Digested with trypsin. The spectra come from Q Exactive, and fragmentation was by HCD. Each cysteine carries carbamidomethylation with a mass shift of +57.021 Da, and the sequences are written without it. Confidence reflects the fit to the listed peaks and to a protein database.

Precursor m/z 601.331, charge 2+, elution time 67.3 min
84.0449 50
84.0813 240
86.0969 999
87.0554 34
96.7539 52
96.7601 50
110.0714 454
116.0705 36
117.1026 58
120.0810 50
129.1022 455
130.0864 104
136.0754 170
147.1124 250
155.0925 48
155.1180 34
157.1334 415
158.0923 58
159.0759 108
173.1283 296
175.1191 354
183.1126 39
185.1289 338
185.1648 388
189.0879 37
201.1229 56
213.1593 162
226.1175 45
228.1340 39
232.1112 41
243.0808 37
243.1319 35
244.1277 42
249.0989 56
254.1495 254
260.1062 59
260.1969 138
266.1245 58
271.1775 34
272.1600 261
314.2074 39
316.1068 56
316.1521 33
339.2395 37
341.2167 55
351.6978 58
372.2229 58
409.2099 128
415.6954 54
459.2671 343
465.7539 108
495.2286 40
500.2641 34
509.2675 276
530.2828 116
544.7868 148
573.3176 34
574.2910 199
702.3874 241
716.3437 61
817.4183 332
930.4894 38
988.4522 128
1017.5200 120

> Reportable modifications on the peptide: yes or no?
None.

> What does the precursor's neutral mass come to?
A neutral mass of 1200.647 Da follows from (m/z − 1.00728) × 2.

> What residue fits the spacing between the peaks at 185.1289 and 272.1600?
The residue matching the gap of 87.0311 is serine (S), residue mass 87.0320.

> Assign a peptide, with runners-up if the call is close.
{"LASIDKDGINR": "very strong"}

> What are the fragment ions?
K-NH3 immonium (84.08), L/I immonium (86.10), N immonium (87.06), a2 (157.13), y1-NH3 (158.09), int AS (159.08), int SI-CO (173.13), y1 (175.12), int SI-H2O (183.11), b2 (185.13), int SI (201.12), int IN (228.13), int DK (244.13), b3-H2O (254.15), b3 (272.16), int SID (316.15), y6 2+ (351.70), y7 2+ (409.21), y4 (459.27), y8 2+ (465.75), b5 (500.26), y9 2+ (509.27), y10 2+ (544.79), y5 (574.29), y6 (702.39), y7 (817.42), y8 (930.49), y9 (1017.52)

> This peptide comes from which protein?
Proteasome subunit beta (TRIADDRAFT_37861, B3RZQ4, Trichoplax adhaerens), residues 205 to 215.

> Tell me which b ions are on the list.
b2, b3 and b5.